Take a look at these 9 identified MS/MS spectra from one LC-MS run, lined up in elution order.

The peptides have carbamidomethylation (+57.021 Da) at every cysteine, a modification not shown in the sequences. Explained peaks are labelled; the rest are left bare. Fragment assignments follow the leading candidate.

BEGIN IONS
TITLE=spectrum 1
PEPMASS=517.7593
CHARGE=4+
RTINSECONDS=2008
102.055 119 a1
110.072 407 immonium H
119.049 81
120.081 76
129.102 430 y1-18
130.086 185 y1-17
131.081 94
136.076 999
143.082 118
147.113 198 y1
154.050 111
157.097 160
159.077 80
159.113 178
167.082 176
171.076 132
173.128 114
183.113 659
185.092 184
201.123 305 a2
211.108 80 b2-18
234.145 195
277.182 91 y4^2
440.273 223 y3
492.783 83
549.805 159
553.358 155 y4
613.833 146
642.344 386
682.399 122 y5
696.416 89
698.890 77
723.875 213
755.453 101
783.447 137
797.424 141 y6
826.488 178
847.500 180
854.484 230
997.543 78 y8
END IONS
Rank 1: EVSM[Oxidation]DDHKLSLDELHRK
Estimated confidence: very likely, 90%
Alternative assignments: -
Calculated monoisotopic mass: 2067.0055 Da
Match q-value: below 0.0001
Protein: Sodium/potassium-transporting ATPase subunit alpha-1 (Atp1a1, Q8VDN2)
Taxon: Mus musculus
Precursor neutral mass: 2067.008 Da
Residues whose order the peaks leave open: E1-L9, S10-L11, H15-R16

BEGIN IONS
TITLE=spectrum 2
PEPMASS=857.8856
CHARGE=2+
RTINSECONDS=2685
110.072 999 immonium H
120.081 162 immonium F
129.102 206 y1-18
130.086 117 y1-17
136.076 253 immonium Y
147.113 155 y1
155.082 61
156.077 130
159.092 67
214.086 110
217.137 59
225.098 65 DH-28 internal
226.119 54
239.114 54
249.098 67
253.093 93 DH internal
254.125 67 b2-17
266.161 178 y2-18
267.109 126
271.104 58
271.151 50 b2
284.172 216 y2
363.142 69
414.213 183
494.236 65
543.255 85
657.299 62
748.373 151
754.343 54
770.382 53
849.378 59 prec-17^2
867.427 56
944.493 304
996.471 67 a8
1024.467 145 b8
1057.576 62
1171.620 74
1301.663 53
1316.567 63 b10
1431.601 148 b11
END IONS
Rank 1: NRGFCFLEYEDHK
Estimated confidence: very likely, 90%
Alternative assignments: -
Calculated monoisotopic mass: 1713.7569 Da
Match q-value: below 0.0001
Precursor neutral mass: 1713.757 Da
Residues whose order the peaks leave open: N1-R2, G3-E8, Y9-E10

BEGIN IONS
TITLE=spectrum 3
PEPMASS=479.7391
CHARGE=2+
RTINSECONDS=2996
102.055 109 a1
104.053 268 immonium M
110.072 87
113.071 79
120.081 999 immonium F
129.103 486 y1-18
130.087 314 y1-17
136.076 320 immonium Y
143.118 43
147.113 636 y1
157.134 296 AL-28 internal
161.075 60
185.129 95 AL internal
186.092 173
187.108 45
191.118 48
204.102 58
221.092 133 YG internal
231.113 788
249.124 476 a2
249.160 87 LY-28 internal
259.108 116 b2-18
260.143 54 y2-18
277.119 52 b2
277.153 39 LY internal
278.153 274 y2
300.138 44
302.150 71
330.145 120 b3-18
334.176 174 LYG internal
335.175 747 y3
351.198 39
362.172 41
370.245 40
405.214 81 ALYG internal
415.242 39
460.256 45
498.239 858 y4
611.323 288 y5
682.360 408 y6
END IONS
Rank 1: EFALYGMK
Estimated confidence: near certain, 99%
Alternative assignments: -
Calculated monoisotopic mass: 957.4630 Da
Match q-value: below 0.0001
Protein: Neutral ceramidase (Asah2, Q9JHE3)
Taxon: Mus musculus
Precursor neutral mass: 957.464 Da
Residues whose order the peaks leave open: E1-F2

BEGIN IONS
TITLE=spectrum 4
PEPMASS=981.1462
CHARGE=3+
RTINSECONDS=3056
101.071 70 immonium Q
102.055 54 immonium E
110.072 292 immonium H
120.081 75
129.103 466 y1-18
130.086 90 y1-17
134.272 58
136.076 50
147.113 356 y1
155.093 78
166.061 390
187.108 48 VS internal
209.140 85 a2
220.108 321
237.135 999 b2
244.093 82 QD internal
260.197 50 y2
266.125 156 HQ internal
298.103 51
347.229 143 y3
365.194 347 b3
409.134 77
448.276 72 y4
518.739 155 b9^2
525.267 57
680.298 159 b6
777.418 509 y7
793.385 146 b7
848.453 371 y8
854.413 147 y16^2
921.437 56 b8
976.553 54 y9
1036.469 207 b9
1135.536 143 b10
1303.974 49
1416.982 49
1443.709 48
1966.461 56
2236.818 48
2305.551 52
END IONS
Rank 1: VHQGEELQDVVSSNQEDAKAPTMTSLK
Estimated confidence: near certain, 99%
Alternative assignments: -
Calculated monoisotopic mass: 2940.4135 Da
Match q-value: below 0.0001
Protein: Solute carrier family 26 member 6 (Slc26a6, Q8CIW6)
Taxon: Mus musculus
Precursor neutral mass: 2940.417 Da
Residues whose order the peaks leave open: V1-H2, G4-E6, S12-A18, P21-M23

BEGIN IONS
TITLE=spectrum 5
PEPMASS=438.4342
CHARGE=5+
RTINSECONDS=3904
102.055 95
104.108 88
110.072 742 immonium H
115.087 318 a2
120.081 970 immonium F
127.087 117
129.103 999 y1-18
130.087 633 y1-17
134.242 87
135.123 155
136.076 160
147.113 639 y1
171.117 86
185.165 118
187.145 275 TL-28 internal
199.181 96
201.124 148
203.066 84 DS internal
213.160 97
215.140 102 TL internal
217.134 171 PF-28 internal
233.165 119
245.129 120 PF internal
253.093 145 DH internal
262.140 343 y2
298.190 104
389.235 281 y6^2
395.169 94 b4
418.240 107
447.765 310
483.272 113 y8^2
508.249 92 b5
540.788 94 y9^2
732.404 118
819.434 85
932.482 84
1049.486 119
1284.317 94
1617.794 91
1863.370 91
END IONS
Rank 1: AADHLKPFLDDSTLRFVDK
Estimated confidence: very likely, 90%
Alternative assignments: -
Calculated monoisotopic mass: 2187.1324 Da
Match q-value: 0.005
Protein: U4/U6 small nuclear ribonucleoprotein Prp3 (Prpf3, Q922U1)
Taxon: Mus musculus
Precursor neutral mass: 2187.135 Da
Residues whose order the peaks leave open: A1-H4, K6-D10, S12-T13, L14-V17

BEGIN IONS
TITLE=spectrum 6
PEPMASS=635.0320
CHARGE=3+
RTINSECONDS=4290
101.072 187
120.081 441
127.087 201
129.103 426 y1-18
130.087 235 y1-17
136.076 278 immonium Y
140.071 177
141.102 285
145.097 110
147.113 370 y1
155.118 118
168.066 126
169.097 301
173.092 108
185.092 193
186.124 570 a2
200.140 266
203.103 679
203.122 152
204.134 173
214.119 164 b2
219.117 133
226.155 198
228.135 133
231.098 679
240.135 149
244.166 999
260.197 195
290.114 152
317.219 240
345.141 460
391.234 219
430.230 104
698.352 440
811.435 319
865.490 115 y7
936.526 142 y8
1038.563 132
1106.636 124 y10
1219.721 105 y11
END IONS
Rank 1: NVSLGNVLAVAYAAKREK
Estimated confidence: very likely, 90%
Alternative assignments: -
Calculated monoisotopic mass: 1902.0687 Da
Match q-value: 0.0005
Precursor neutral mass: 1902.074 Da
Residues whose order the peaks leave open: N1-V2, S3-V7, A9-V10, Y12-E17
Looks chimeric with: TENLLGSYFPK, charge 2, m/z 634.83; its peaks: b2 231.10, y2 244.17, b3 345.14, y3 391.23, y6 698.35, y7 811.44, y9 1038.56

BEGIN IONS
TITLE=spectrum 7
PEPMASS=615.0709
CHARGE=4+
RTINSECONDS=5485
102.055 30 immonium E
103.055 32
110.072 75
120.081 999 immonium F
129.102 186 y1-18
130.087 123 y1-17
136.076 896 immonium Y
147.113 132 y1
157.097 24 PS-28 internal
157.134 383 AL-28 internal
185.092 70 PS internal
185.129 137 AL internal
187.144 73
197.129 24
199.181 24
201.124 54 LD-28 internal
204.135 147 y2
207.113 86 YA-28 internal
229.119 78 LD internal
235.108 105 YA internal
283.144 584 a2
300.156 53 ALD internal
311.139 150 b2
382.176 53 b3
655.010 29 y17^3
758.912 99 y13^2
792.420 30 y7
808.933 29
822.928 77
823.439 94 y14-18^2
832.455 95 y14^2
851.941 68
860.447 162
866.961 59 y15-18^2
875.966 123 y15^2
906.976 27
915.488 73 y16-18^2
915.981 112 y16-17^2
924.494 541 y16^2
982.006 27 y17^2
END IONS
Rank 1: FYALDPSFPRMNLLTRTTEGK
Estimated confidence: near certain, 99%
Alternative assignments: -
Calculated monoisotopic mass: 2456.2522 Da
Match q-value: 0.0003
Protein: RNA cytosine C(5)-methyltransferase NSUN2 (Nsun2, Q1HFZ0)
Taxon: Mus musculus
Precursor neutral mass: 2456.254 Da
Residues whose order the peaks leave open: F1-Y2, P9-L14, T15-E19

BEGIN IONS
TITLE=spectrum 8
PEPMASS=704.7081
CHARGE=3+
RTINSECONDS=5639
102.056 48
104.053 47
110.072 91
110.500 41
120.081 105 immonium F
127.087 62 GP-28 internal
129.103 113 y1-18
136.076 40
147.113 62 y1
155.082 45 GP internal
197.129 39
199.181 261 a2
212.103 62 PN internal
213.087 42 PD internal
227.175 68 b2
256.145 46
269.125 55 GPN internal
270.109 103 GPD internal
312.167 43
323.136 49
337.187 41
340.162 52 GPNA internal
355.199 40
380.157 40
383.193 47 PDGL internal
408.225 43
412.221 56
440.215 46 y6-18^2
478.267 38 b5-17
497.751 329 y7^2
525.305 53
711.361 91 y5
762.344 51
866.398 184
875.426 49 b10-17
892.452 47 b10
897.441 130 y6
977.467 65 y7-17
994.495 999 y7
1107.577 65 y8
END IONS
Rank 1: LLGPNAGPDGLIPWTRFCK
Estimated confidence: very likely, 90%
Alternative assignments: -
Calculated monoisotopic mass: 2111.0986 Da
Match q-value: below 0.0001
Protein: Signal transducer and activator of transcription 1 (Stat1, P42225)
Taxon: Mus musculus
Precursor neutral mass: 2111.102 Da
Residues whose order the peaks leave open: G3-G10, T15-C18

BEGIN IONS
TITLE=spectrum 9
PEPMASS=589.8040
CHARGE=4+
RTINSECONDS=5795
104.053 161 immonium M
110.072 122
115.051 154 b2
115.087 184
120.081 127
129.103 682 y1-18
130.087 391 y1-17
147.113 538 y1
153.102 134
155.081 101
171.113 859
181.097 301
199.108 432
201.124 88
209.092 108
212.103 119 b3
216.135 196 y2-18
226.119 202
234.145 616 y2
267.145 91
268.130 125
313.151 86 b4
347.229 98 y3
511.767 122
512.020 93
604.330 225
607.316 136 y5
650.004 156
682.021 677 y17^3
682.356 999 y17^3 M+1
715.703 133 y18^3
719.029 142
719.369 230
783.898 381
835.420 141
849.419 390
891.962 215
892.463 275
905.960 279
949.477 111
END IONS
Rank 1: GGPTPQEAIQRLRDTEEMLSK
Estimated confidence: very likely, 90%
Alternative assignments: -
Calculated monoisotopic mass: 2355.1853 Da
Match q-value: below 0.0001
Protein: Charged multivesicular body protein 4b (Chmp4b, Q9D8B3)
Taxon: Mus musculus
Precursor neutral mass: 2355.187 Da
Residues whose order the peaks leave open: P5-E16, E17-M18

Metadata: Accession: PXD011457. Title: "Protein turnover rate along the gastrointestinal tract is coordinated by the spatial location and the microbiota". Sampled organism(s): Mus musculus. Peptides were produced with trypsin as the protease. Peptide fragmentation: HCD.